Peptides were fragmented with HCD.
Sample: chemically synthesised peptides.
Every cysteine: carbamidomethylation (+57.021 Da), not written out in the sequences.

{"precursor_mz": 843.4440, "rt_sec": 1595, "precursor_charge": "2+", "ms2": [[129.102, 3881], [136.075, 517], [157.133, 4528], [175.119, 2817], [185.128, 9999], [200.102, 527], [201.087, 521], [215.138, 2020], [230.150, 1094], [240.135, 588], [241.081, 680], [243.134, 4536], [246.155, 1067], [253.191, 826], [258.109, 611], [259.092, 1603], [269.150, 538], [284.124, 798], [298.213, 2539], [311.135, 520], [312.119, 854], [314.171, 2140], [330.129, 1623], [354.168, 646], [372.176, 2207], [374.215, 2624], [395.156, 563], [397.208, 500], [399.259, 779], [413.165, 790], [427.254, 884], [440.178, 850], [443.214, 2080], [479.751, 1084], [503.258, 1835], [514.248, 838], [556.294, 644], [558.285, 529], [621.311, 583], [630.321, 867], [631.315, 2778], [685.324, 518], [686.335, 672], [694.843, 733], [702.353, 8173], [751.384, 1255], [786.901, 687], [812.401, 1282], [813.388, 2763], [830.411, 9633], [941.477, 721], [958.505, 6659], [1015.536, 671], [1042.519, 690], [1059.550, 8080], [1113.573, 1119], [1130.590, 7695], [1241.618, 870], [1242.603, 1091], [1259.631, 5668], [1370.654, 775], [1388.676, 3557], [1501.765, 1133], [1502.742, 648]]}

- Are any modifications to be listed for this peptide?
  Negative.

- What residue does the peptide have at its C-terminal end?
  R, arginine.

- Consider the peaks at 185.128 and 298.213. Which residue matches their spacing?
  The residue matching the gap of 113.085 is leucine or isoleucine (L/I), residue mass 113.084.

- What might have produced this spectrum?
  LALEEATKQAQEQAR (confident)

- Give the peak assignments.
  157.133 is a2 | 175.119 is y1 | 185.128 is b2 | 200.102 is int(QA) | 201.087 is int(EA) | 215.138 is int(LE-CO) | 230.150 is int(TK) | 241.081 is int(EE-H2O) | 243.134 is int(LE) | 246.155 is y2 | 258.109 is int(QE) | 259.092 is int(EE) | 298.213 is b3 | 312.119 is int(EEA-H2O) | 314.171 is int(ALE) | 330.129 is int(EEA) | 354.168 is int(LEE-H2O) | 372.176 is int(LEE) | 374.215 is y3 | 399.259 is a4 | 427.254 is b4 | 443.214 is int(ALEE) | 503.258 is y4 | 556.294 is b5 | 621.311 is y11-H2O++ | 630.321 is y11++ | 631.315 is y5 | 685.324 is y6-NH3 | 686.335 is y12-NH3++ | 694.843 is y12++ | 702.353 is y6 | 751.384 is y13++ | 786.901 is y14++ | 812.401 is y7-H2O | 813.388 is y7-NH3 | 830.411 is y7 | 941.477 is y8-NH3 | 958.505 is y8 | 1042.519 is y9-NH3 | 1059.550 is y9 | 1113.573 is y10-NH3 | 1130.590 is y10 | 1241.618 is y11-H2O | 1242.603 is y11-NH3 | 1259.631 is y11 | 1370.654 is y12-H2O | 1388.676 is y12 | 1501.765 is y13

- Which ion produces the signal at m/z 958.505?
  The peak at m/z 958.505 is assigned to y8, which represents the last 8 residues (KQAQEQAR), charge 1+.

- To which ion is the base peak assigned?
  Peak at m/z 185.128, assigned b2: the first 2 residues (LA), charge 1+.

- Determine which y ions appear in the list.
  y1, y2, y3, y4, y5, y6, y7, y8, y9, y10, y11, y12, y13 and y14.